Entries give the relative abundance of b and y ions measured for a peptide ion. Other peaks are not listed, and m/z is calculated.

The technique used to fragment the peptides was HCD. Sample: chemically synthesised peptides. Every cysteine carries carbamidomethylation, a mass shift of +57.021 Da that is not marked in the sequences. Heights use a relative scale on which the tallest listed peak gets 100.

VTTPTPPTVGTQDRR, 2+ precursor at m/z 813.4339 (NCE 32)
peak 175.119 / 33 "y1"; peak 331.220 / 83 "y2"
peak 563.802 / 100 "y10++"; peak 662.852 / 83 "y12++"
peak 713.376 / 33 "y13++"; peak 1126.596 / 33 "y10"

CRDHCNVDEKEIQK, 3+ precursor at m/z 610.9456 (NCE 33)
peak 147.113 / 30 "y1"; peak 259.153 / 2 "y4++"
peak 275.171 / 15 "y2"; peak 285.116 / 12 "b4++"
peak 317.139 / 4 "b2"; peak 365.131 / 31 "b5++"
peak 387.721 / 5 "y6++"; peak 388.255 / 14 "y3"
peak 422.153 / 100 "b6++"; peak 432.166 / 19 "b3"
peak 445.235 / 6 "y7++"; peak 471.687 / 34 "b7++"
peak 494.769 / 5 "y8++"; peak 517.298 / 13 "y4"
peak 529.201 / 51 "b8++"; peak 569.225 / 55 "b4"
peak 593.722 / 22 "b9++"; peak 631.806 / 10 "y10++"
peak 645.393 / 11 "y5"; peak 657.769 / 15 "b10++"
peak 700.335 / 7 "y11++"; peak 722.291 / 45 "b11++"
peak 729.256 / 7 "b5"; peak 774.436 / 14 "y6"
peak 778.833 / 27 "b12++"; peak 842.862 / 16 "b13++"
peak 889.463 / 42 "y7"; peak 942.367 / 8 "b7"
peak 988.531 / 13 "y8"; peak 1057.394 / 17 "b8"
peak 1102.574 / 5 "y9"; peak 1186.436 / 6 "b9"
peak 1262.604 / 3 "y10"

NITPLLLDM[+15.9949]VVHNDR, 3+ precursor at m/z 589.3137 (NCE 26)
peak 175.119 / 4 "y1"; peak 228.134 / 30 "b2"
peak 290.146 / 2 "y2"; peak 329.182 / 16 "b3"
peak 404.189 / 4 "y3"; peak 501.227 / 2 "y8++"
peak 541.248 / 9 "y4"; peak 557.769 / 7 "y9++"
peak 614.311 / 10 "y10++"; peak 640.316 / 4 "y5"
peak 670.853 / 5 "y11++"; peak 719.380 / 75 "y12++"
peak 738.898 / 3 "b13++"; peak 739.385 / 1 "y6"
peak 769.903 / 100 "y13++"; peak 826.445 / 1 "y14++"
peak 886.420 / 2 "y7"; peak 1001.447 / 5 "y8"
peak 1114.531 / 4 "y9"; peak 1227.615 / 2 "y10"

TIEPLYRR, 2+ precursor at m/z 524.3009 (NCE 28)
peak 175.119 / 21 "y1"; peak 215.139 / 30 "b2"
peak 331.220 / 2 "y2"; peak 344.182 / 9 "b3"
peak 352.714 / 100 "y5++"; peak 417.235 / 29 "y6++"
peak 473.777 / 7 "y7++"; peak 494.283 / 3 "y3"
peak 607.367 / 2 "y4"; peak 704.420 / 31 "y5"
peak 833.463 / 16 "y6"; peak 873.483 / 11 "b7"

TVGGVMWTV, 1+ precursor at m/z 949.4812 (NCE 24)
peak 201.123 / 3 "b2"; peak 219.134 / 4 "y2"
peak 315.166 / 7 "b4"; peak 405.213 / 20 "y3"
peak 414.235 / 30 "b5"; peak 536.254 / 39 "y4"
peak 545.275 / 55 "b6"; peak 635.322 / 3 "y5"
peak 692.344 / 3 "y6"; peak 731.354 / 100 "b7"
peak 749.365 / 46 "y7"; peak 832.402 / 50 "b8"
peak 848.433 / 2 "y8"

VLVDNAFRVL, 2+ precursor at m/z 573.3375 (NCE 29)
peak 132.102 / 2 "y1"; peak 213.160 / 73 "b2"
peak 231.170 / 3 "y2"; peak 312.228 / 6 "b3"
peak 360.214 / 1 "y6++"; peak 387.271 / 9 "y3"
peak 427.255 / 3 "b4"; peak 458.256 / 5 "b8++"
peak 467.261 / 4 "y8++"; peak 507.790 / 1 "b9++"
peak 523.803 / 2 "y9++"; peak 534.340 / 21 "y4"
peak 605.377 / 14 "y5"; peak 612.335 / 1 "b6"
peak 719.420 / 30 "y6"; peak 834.447 / 75 "y7"
peak 915.505 / 6 "b8"; peak 933.515 / 100 "y8"
peak 1014.573 / 1 "b9"; peak 1046.599 / 10 "y9"

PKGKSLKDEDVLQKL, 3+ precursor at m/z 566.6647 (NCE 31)
peak 132.102 / 11 "y1"; peak 226.155 / 56 "b2"
peak 260.197 / 83 "y2"; peak 283.176 / 5 "b3"
peak 370.245 / 46 "b7++"; peak 388.255 / 17 "y3"
peak 411.271 / 8 "b4"; peak 427.758 / 25 "b8++"
peak 480.256 / 4 "y8++"; peak 492.280 / 15 "b9++"
peak 501.340 / 15 "y4"; peak 544.303 / 9 "y9++"
peak 549.793 / 51 "b10++"; peak 599.327 / 78 "b11++"
peak 600.845 / 4 "y10++"; peak 611.388 / 16 "b6"
peak 644.361 / 16 "y11++"; peak 655.869 / 81 "b12++"
peak 708.409 / 8 "y12++"; peak 715.435 / 14 "y6"
peak 719.899 / 100 "b13++"; peak 736.920 / 97 "y13++"
peak 783.946 / 12 "b14++"; peak 800.967 / 43 "y14++"
peak 844.477 / 11 "y7"; peak 959.504 / 20 "y8"
peak 1087.599 / 6 "y9"; peak 1197.647 / 9 "b11"
peak 1310.731 / 3 "b12"

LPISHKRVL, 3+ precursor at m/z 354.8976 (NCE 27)
peak 211.144 / 11 "b2"; peak 326.716 / 13 "y5++"
peak 370.232 / 38 "y6++"; peak 387.271 / 6 "y3"
peak 426.774 / 31 "y7++"; peak 466.295 / 7 "b8++"
peak 475.301 / 100 "y8++"; peak 515.366 / 14 "y4"
peak 652.425 / 9 "y5"; peak 739.457 / 40 "y6"
peak 852.541 / 6 "y7"